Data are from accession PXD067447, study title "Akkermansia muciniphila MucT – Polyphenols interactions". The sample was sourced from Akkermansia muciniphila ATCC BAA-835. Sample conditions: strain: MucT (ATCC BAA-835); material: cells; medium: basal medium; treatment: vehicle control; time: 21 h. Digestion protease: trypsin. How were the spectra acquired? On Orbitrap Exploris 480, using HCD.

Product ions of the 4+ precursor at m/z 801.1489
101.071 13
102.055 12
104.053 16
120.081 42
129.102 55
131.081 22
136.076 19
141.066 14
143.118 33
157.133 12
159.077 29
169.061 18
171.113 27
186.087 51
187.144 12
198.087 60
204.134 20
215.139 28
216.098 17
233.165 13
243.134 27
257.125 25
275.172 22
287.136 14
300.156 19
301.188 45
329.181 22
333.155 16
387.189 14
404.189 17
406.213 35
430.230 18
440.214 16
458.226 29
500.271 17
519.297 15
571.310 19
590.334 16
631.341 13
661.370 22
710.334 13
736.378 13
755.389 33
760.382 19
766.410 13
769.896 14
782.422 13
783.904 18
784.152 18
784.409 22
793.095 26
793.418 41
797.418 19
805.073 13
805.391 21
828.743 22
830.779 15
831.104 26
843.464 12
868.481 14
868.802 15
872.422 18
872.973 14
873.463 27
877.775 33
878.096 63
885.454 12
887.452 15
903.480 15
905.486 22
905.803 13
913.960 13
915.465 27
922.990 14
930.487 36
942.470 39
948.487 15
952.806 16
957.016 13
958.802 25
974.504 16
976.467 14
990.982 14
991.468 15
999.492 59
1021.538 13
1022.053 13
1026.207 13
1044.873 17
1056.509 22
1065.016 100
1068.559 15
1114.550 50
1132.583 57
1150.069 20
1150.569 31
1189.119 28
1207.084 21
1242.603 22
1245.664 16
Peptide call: ASGLELFANAVMNGGGLKDHSNDELAAIMAGK
Reliability: 99%
Alternatives: none
PTMs: none; Precursor error: +2.2 ppm; Share of listed intensity explained: 60%; Organism: Akkermansia muciniphila; Precursor neutral mass: 3200.566 Da; Residues the ladder does not order: A1-S2, G16-S21, N22-D23, E24-L25, G31-K32
Fragment assignments:
1065.016	y21^2
198.087	b3-H2O
999.492	y20^2
1132.583	y11
129.102	y1-H2O
186.087	int(AN)
1114.550	y22^2
301.188	a4
120.081	immonium F
942.470	y19^2
406.213	y4
143.118	int(GL-CO)
877.775	y26^3
1150.569	y23^2 M+1
159.077	b2
458.226	b5
215.139	int(LE-CO)
915.465	y27^3
171.113	int(GL)
243.134	int(LE)
257.125	int(ANA)
131.081	a2
329.181	b4
1056.509	y21-NH3^2
661.370	y7
828.743	y25^3
275.172	y3
1242.603	y25^2
1207.084	y24^2
1150.069	y23^2
204.134	y2
571.310	b6
300.156	int(GLE)
430.230	a5
216.098	b3
104.053	immonium M
590.334	y6
440.214	b5-H2O
333.155	int(FAN)
974.504	b10
903.480	y9
519.297	y5
387.189	int(SGLE)
976.467	b29^3
141.066	b2-H2O
990.982	y20-NH3^2
805.073	y24^3
710.334	y21^3
913.960	y18^2
885.454	y17^2
102.055	immonium E